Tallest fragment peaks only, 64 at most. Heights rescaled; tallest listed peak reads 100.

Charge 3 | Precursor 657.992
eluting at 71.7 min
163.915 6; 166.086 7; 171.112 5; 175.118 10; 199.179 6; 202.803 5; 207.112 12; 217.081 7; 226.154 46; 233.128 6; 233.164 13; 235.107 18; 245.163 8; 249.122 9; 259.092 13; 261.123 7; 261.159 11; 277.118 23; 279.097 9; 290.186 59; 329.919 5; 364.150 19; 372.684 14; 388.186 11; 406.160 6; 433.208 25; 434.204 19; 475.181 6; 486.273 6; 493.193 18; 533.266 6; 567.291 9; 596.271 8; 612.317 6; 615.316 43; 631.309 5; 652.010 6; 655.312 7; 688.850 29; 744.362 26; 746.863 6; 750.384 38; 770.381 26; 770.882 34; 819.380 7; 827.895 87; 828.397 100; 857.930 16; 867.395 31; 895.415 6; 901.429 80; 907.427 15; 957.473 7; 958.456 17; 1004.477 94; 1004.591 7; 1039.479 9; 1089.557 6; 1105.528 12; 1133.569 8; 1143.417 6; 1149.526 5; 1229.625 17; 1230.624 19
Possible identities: {"(+57.02)-LFDYFPKPYPNSEAAR": 0.80, "anything else": 0.20}
Neutral mass: 1970.954 Da
Marked peaks:
171.112 → b1+
175.118 → y1+
217.081 → internal SE
226.154 → internal PK
233.128 → internal PY-CO
261.123 → internal PY
279.097 → internal DY
290.186 → a2+
372.684 → y7++
433.208 → b3+
486.273 → internal PKPY
533.266 → y5+
596.271 → b4+
615.316 → y11++
688.850 → y12++
744.362 → y7+
770.381 → y13++
770.882 → y13++ iso1
819.380 → b13-H2O++
827.895 → y14++
828.397 → y14++ iso1
901.429 → y15++
907.427 → y8+
1004.477 → y9+
1229.625 → y11+
1230.624 → y11+ iso1

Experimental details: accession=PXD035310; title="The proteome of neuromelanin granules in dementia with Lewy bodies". This one is from Homo sapiens. Digestion enzyme: trypsin. Fragmentation by HCD; spectra measured on Orbitrap Fusion Lumos.